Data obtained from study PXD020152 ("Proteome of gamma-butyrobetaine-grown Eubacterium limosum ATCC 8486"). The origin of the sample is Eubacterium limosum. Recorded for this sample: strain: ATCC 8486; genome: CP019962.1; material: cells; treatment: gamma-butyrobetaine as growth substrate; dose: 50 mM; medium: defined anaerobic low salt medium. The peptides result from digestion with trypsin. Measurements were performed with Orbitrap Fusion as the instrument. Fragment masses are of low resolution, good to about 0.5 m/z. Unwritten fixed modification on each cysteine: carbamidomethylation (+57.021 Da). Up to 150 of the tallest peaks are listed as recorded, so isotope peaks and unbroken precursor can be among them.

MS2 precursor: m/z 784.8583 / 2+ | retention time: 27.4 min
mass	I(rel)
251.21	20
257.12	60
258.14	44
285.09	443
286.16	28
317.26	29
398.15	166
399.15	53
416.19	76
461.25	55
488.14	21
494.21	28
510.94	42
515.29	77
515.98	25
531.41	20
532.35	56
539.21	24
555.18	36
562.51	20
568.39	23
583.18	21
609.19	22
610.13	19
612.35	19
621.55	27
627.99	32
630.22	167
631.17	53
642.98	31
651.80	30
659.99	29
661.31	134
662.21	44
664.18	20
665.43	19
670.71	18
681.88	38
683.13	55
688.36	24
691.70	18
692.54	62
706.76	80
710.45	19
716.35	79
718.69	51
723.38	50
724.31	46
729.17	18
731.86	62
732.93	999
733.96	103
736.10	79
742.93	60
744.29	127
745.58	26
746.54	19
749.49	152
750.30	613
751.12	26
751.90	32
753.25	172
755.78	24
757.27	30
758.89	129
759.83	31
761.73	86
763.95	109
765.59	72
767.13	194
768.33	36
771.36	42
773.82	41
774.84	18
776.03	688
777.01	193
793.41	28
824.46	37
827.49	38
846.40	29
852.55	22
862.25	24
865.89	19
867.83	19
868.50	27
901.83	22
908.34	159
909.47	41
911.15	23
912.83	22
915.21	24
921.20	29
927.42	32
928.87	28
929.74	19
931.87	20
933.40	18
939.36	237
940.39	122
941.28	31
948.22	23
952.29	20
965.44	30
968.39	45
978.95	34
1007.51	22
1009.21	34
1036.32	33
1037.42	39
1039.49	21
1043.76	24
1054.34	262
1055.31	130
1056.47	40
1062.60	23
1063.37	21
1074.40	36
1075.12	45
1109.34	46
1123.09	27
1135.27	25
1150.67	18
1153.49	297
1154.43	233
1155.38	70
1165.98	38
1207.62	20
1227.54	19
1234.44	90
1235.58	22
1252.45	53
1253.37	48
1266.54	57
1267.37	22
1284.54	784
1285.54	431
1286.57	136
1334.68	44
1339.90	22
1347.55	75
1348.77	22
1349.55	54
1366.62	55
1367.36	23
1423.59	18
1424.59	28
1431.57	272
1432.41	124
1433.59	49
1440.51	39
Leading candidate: HFMVDYDEAGSIGK [99%]
Molecular formula: C69H101N17O23S
Precursor mass error: +2.8 ppm
Organism: Eubacterium limosum
Precursor neutral mass: 1567.702 Da
Fragment annotation: y3 at 317.26; y5 at 461.25; y6 at 532.35; y7 at 661.31; y9 at 939.36; y10 at 1054.34; y11 at 1153.49; y12 at 1284.54; y13 at 1431.57; b2 at 285.09; b3 at 416.19; b5 at 630.22; b7 at 908.34; b11 at 1252.45; y12-H2O at 1266.54; b3-H2O at 398.15; b11-H2O at 1234.44; b12-H2O at 1347.55; a2 at 257.12; precursor-H2O^2 at 776.03; b3-H2O iso1 at 399.15; b5 iso1 at 631.17; y7 iso1 at 662.21; b7 iso1 at 909.47; y9 iso1 at 940.39; y10 iso1 at 1055.31; y11 iso1 at 1154.43; b11-H2O iso1 at 1235.58; b11 iso1 at 1253.37; y12-H2O iso1 at 1267.37; y12 iso1 at 1285.54; y13 iso1 at 1432.41